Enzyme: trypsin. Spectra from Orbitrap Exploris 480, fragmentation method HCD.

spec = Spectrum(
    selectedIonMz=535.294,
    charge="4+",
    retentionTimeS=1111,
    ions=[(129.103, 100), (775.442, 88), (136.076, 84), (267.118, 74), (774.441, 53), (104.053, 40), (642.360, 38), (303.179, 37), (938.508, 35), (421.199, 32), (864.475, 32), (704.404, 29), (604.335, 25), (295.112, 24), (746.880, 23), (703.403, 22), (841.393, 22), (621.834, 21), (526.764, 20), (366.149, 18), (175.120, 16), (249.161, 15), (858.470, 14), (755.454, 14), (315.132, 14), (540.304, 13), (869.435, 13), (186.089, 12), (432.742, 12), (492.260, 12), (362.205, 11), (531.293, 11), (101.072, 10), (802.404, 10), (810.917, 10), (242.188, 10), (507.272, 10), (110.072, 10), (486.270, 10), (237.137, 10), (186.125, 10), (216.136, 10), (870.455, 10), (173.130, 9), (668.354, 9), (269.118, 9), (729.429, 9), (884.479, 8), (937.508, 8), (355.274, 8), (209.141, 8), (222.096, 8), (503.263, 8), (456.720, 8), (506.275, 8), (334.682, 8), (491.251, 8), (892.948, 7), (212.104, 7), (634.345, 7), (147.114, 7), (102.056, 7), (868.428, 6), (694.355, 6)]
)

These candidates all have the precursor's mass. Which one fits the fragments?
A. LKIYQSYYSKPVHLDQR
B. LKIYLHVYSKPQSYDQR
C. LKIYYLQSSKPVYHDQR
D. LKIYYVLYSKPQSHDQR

Answer: A, LKIYQSYYSKPVHLDQR. Series b and y, matched ions: 13 for A, 5 for B, 5 for C and 5 for D.

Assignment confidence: 0.99
Explained peaks:
ion	m/z
immonium Q	101.072
immonium H	110.072
immonium Y	136.076
y(1)	175.120
b(2)	242.188
y(2)	303.179
y(5)++	334.682
b(3)	355.274
y(7)++	432.742
y(4)	531.293
y(9)++	540.304
y(10)++	621.834
y(5)	668.354
y(12)++	746.880
y(13)-NH3++	802.404
y(13)++	810.917
y(7)	864.475
Probable second peptide in the scan: MYAVIETGGK [z=2] - y(1) 147.114, b(2) 295.112, y(4) 362.205, b(3) 366.149, y(5) 491.251, y(6) 604.335, y(7) 703.403, y(8) 774.441, y(9) 937.508